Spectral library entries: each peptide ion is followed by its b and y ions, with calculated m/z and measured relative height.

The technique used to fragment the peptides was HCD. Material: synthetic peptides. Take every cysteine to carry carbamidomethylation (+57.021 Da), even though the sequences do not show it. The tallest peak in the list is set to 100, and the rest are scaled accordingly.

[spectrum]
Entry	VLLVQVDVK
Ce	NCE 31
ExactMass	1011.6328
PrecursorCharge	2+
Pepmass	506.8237
147.113, 22 y(1)
213.160, 61 b(2)
246.181, 25 y(2)
326.244, 10 b(3)
361.208, 8 y(3)
400.747, 3 y(7)(2+)
457.289, 4 y(8)(2+)
460.277, 11 y(4)
588.335, 25 y(5)
687.404, 59 y(6)
800.488, 100 y(7)
913.572, 18 y(8)

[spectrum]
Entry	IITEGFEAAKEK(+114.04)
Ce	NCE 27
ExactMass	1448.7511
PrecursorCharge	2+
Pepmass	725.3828
227.175, 47 b(2)
261.156, 14 y(1)
328.223, 19 b(3)
390.198, 10 y(2)
457.266, 6 b(4)
468.743, 1 y(7)(2+)
497.254, 3 y(8)(2+)
514.287, 6 b(5)
518.293, 26 y(3)
561.775, 6 y(9)(2+)
589.330, 34 y(4)
612.299, 53 y(10)(2+)
660.367, 44 y(5)
661.356, 13 b(6)
668.841, 15 y(11)(2+)
789.410, 48 y(6)
790.398, 15 b(7)
861.435, 4 b(8)
932.472, 3 b(9)
936.479, 32 y(7)
993.500, 77 y(8)
1122.543, 34 y(9)
1189.610, 10 b(11)
1223.590, 100 y(10)
1336.674, 4 y(11)

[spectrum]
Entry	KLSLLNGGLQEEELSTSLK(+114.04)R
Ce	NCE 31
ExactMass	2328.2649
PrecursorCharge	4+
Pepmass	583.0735
175.119, 18 y(1)
242.186, 6 b(2)
265.674, 3 y(3)(2+)
278.197, 3 b(5)(2+)
309.190, 6 y(4)(2+)
329.218, 3 b(3)
335.218, 6 b(6)(2+)
359.714, 13 y(5)(2+)
363.729, 17 b(7)(2+)
392.240, 9 b(8)(2+)
403.230, 12 y(6)(2+)
417.257, 30 y(2)
442.302, 36 b(4)
448.782, 3 b(9)(2+)
459.772, 7 y(7)(2+)
516.274, 3 y(12)(3+)
524.293, 6 y(8)(2+)
530.341, 27 y(3)
555.386, 33 b(5)
588.815, 10 y(9)(2+)
617.373, 70 y(4)
653.336, 26 y(10)(2+)
669.429, 11 b(6)
706.375, 5 b(13)(2+)
717.365, 22 y(11)(2+)
718.421, 62 y(5)
726.451, 7 b(7)
773.907, 5 y(12)(2+)
783.472, 74 b(8)
802.418, 5 y(13)(2+)
805.453, 100 y(6)
830.929, 11 y(14)(2+)
887.950, 7 y(15)(2+)
896.556, 24 b(9)
918.537, 32 y(7)
1024.615, 4 b(10)
1047.579, 16 y(8)
1176.622, 9 y(9)
1305.664, 5 y(10)

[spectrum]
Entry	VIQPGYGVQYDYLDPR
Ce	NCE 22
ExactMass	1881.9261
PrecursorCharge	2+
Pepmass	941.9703
213.160, 16 b(2)
272.172, 76 y(2)
341.218, 45 b(3)
387.199, 6 y(3)
495.293, 2 b(5)
500.283, 2 y(4)
658.356, 10 b(6)
663.346, 4 y(5)
715.377, 2 b(7)
771.865, 100 y(13)(2+)
778.373, 3 y(6)
814.446, 5 b(8)
835.894, 31 y(14)(2+)
892.436, 1 y(15)(2+)
941.436, 5 y(7)
1069.495, 8 y(8)
1105.568, 1 b(10)
1168.563, 2 y(9)
1220.595, 1 b(11)
1225.585, 12 y(10)
1383.658, 1 b(12)
1388.648, 2 y(11)
1445.670, 2 y(12)
1496.742, 1 b(13)
1542.722, 42 y(13)
1611.769, 6 b(14)

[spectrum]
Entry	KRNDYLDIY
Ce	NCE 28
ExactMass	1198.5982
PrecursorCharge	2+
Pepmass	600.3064
182.081, 18 y(1)
295.165, 20 y(2)
395.714, 6 b(6)(2+)
410.192, 1 y(3)
453.227, 100 b(7)(2+)
509.769, 45 b(8)(2+)
514.273, 9 b(4)
677.337, 6 b(5)
790.421, 18 b(6)
905.448, 69 b(7)
1018.532, 13 b(8)

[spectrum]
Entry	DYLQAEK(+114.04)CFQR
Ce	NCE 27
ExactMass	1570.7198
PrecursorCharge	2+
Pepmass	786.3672
175.119, 13 y(1)
279.098, 58 b(2)
303.178, 10 y(2)
392.182, 27 b(3)
450.246, 7 y(3)
520.240, 12 b(4)
526.751, 4 y(7)(2+)
590.780, 20 y(8)(2+)
591.277, 14 b(5)
610.277, 28 y(4)
647.322, 42 y(9)(2+)
720.320, 15 b(6)
728.854, 7 y(10)(2+)
852.414, 37 y(5)
981.457, 56 y(6)
1052.494, 100 y(7)
1180.553, 53 y(8)
1293.637, 10 y(9)